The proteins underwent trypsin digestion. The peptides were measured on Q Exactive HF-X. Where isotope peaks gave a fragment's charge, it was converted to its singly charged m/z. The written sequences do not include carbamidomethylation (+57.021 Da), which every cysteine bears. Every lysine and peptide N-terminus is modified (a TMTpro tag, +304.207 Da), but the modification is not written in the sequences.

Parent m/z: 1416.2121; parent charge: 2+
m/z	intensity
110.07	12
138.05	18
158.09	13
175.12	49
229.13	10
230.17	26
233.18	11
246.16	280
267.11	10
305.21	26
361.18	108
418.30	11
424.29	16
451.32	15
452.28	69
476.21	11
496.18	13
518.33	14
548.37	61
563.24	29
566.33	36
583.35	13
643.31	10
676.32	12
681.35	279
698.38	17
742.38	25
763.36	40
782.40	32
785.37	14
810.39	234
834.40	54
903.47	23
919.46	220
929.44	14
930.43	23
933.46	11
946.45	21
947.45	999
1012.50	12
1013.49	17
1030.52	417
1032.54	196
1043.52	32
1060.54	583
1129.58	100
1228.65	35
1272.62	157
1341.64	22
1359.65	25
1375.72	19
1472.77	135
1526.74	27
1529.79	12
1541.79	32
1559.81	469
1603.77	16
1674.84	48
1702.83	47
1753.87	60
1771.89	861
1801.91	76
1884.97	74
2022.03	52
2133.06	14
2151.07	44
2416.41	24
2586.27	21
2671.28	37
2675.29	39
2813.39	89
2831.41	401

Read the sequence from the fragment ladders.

With m/z 1416.2121 and charge 2+, the precursor has a neutral mass of 2830.410 Da.

y series, read from the C-terminus, beginning at water plus a proton (19.018):
y1 175.12: +156.10 = R
y2 246.16: +71.04 = A
y3 361.18: +115.02 = D
y4 476.21: +115.03 = D
y5 563.24: +87.03 = S
y6 676.32: +113.08 = L/I
y7 763.36: +87.04 = S
y8 834.40: +71.04 = A
y9 933.46: +99.06 = V
y10 1030.52: +97.06 = P
y11 1129.58: +99.06 = V
y12 1228.65: +99.07 = V
y13 1375.72: +147.07 = F
y14 1472.77: +97.05 = P
y15 1559.81: +87.04 = S
y16 1674.84: +115.03 = D
y17 1771.89: +97.05 = P
y18 1884.97: +113.08 = L/I
y19 2022.03: +137.06 = H
y20 2151.07: +129.04 = E
Gap from the last y ion to MH+: 680.35 = a gap (residues unknown)

b ladder, starting at 1.007 for a proton, read from the N-terminus:
b1 452.28: +451.27 = F with the terminal +304.21
b2 566.33: +114.05 = N
b3 681.35: +115.02 = D
b4 810.39: +129.04 = E
b5 947.45: +137.06 = H
b6 1060.54: +113.09 = L/I
b8 1272.62: +212.08 = maybe D + P; order not shown
b9 1359.65: +87.03 = S
b11 1603.77: +244.12 = maybe F + P, or L/I + M; order not shown
b12 1702.83: +99.06 = V
b13 1801.91: +99.08 = V
b? 2586.27: +784.36 = a gap (residues unknown)
Remainder from the last b ion to MH+ minus water: 227.14 = maybe A + R, or L/I + N, or Q + V; order not shown

The sequence assigned to this spectrum is FNDEHIPDSPFVVPVASLSDDAR, and its computed mass is 2830.410 Da. The steps do not tell L from I, so the letters chosen there are not shown by the ladders.

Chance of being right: 0.99
Fragment ions: 175.12 y1+, 246.16 y2+, 361.18 y3+, 476.21 y4+, 563.24 y5+, 676.32 y6+, 763.36 y7+, 834.40 y8+, 933.46 y9+, 1030.52 y10+, 1129.58 y11+, 1228.65 y12+, 1375.72 y13+, 1472.77 y14+, 1559.81 y15+, 1674.84 y16+, 1771.89 y17+, 1884.97 y18+, 2022.03 y19+, 2151.07 y20+, 452.28 b1+, 566.33 b2+, 681.35 b3+, 810.39 b4+, 947.45 b5+, 1060.54 b6+, 1272.62 b8+, 1359.65 b9+, 1603.77 b11+, 1702.83 b12+, 1801.91 b13+, 2586.27 b21+, 158.09 y1-NH3+, 229.13 y2-NH3+, 1012.50 y10-H2O+, 1013.49 y10-NH3+, 1541.79 y15-H2O+, 1753.87 y17-H2O+, 2133.06 y20-H2O+, 929.44 b5-H2O+, 930.43 b5-NH3+, 1043.52 b6-NH3+, 1341.64 b9-H2O+, 424.29 a1+, 782.40 a4+, 919.46 a5+, 1032.54 a6+, 2831.41 parent+, 267.11 int. EH, 496.18 int. NDEH, 643.31 int. PDSPFV, 110.07 immonium H, 305.21 intact tag